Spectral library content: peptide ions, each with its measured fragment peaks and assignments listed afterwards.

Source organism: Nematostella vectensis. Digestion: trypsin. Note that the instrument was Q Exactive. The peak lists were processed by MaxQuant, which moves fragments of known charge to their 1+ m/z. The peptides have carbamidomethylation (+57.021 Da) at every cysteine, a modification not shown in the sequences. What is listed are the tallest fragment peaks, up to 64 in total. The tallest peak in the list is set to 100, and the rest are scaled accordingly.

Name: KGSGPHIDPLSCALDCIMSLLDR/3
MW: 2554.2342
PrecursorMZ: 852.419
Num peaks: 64
176.24 4
183.15 7 int PL-CO
201.12 9 int LS
211.14 4 int PL
213.08 4
242.15 5
290.15 6 y2
290.80 4
303.21 8
327.20 7
376.19 5
403.23 5 y3
460.18 5 int CALD
484.25 4
486.13 4
545.29 7 b11(2+)
564.28 4 b6
570.79 6
603.35 40 y5
615.32 19
616.30 9 b12-H2O(2+)
616.79 5 b12-NH3(2+)
625.30 9 b12(2+)
629.32 4
636.33 5
647.33 7
664.31 7
677.37 6 b7
678.37 6
685.36 5
718.35 5
734.39 100 y6
736.37 5
766.38 5
774.87 18 b15(2+)
775.38 27 b8-NH3
784.37 5
792.40 63 b8
809.39 6
809.88 6
831.40 5
845.43 6
847.47 38 y7
855.39 9
855.92 4
877.45 7
911.94 6
974.54 13 a10
1002.53 17 b10
1007.50 70 y8
1078.74 5
1089.56 8 b11
1122.53 95 y9
1124.52 17
1125.90 5
1131.55 5
1235.61 23 y10
1236.59 9
1250.61 7
1306.67 16
1307.65 7
1320.64 67 b13
1433.71 33 b14
1663.47 5
Posterior probability: 99%

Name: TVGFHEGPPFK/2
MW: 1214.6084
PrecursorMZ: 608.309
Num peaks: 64
84.04 12 imm(E-H2O)
84.08 40 imm(K-NH3)
86.10 60
101.07 17
104.05 11
110.07 80 imm(H)
120.08 10 imm(F)
129.10 68 y1-H2O
130.09 32 y1-NH3
136.08 16
143.12 9
147.11 58 y1
166.06 9
167.09 8
173.13 55 a2
175.12 11
192.08 12
195.09 12
201.12 16 b2
209.10 36
211.12 8
225.10 9
239.11 37
244.09 11
258.15 22 b3
260.20 15
264.11 21
275.17 10
282.12 27
322.19 12
326.14 12
341.15 8
369.15 15
374.24 9
445.27 8
488.29 8 y4
545.31 14 y5
559.27 9
560.28 17
582.27 10
587.79 23
598.79 22
599.28 13
603.35 13
621.32 11
692.36 24
789.42 9
811.41 31 y7
846.44 38
861.46 8
900.44 8
904.42 18
933.48 61
955.40 9
999.52 9
1015.50 74 y9
1052.53 26
1070.54 42
1072.53 14
1153.57 28
1171.59 52
1179.56 9
1213.75 38
1215.60 100
Posterior probability: 99%

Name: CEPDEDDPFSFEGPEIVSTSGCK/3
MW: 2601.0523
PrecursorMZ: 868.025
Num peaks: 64
185.09 2
199.07 2
199.11 2
207.11 5
219.11 2
227.10 8
246.18 12
247.14 2
256.13 5
262.09 5 a2
277.12 5
284.12 7 int EGP
290.08 5 b2
314.15 3
340.19 3 int PEI
364.16 2 y3
417.21 2 y8-H2O(2+)
451.20 3 y4
457.16 3 int PDED
464.72 2
479.66 2
539.26 2 y10(2+)
552.24 4 y5
572.18 14 int PDEDD
588.31 2
627.31 2
639.28 23 y6
703.34 3
715.36 13
738.34 20 y7
786.41 3
812.52 19
816.42 2
833.14 4
841.41 2
851.43 8 y8
861.25 14 b7
928.45 2
944.48 3
967.46 3
982.63 15
988.48 3
1011.48 30
1029.49 22
1047.50 5
1071.56 2
1077.52 12 y10
1079.52 2
1095.73 2
1105.66 9
1129.56 16
1134.55 15 y11
1135.53 9
1146.58 5
1152.74 3
1163.68 3
1174.39 5 b10-H2O
1263.60 2 y12
1264.57 5
1350.83 100
1353.83 2
1356.66 2
1576.76 15
2326.33 9
Posterior probability: 99%

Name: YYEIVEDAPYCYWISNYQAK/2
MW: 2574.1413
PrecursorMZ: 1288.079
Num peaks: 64
197.13 2
213.16 2 int IV
215.14 3 int EI-CO
218.15 4 y2
229.12 2 int VE
243.13 4 int EI
263.14 2
293.11 10 int YE
299.14 27 a2
324.19 2 int EIV-H2O
327.13 29 b2
328.20 3 y3-H2O
329.18 2 y3-NH3
342.20 4 int EIV
344.14 4 int VED
346.21 4 y3
350.13 2
365.15 2 int SNY
406.20 10 int YEI
415.18 2 int VEDA
421.15 4 int PYC
456.18 51 b3
505.27 5 int YEIV
509.27 6 y4
541.27 7 a4
555.25 5
556.24 2
564.24 2
569.26 18 b4
584.22 4 int PYCY
606.29 2 y5-NH3
623.32 12 y5
640.33 3 a5
642.24 2
668.33 5 b5
684.29 2
692.33 2 y6-H2O
710.35 42 y6
742.30 2
755.32 4
770.29 8
820.37 3
823.43 16 y7
870.35 2
883.38 5 int PYCYWI
884.37 6
912.40 4 b7
983.44 3 b8
1009.51 16 y8
1172.57 11 y9
1271.64 2
1332.60 11 y10
1495.67 5 y11
1574.70 3 y12-H2O
1576.68 3
1592.72 100 y12
1663.76 23 y13
1665.73 5
1778.79 21 y14
1890.81 2 y15-NH3
1907.82 21 y15
1909.79 4
2006.91 6 y16
2007.89 10
Posterior probability: 99%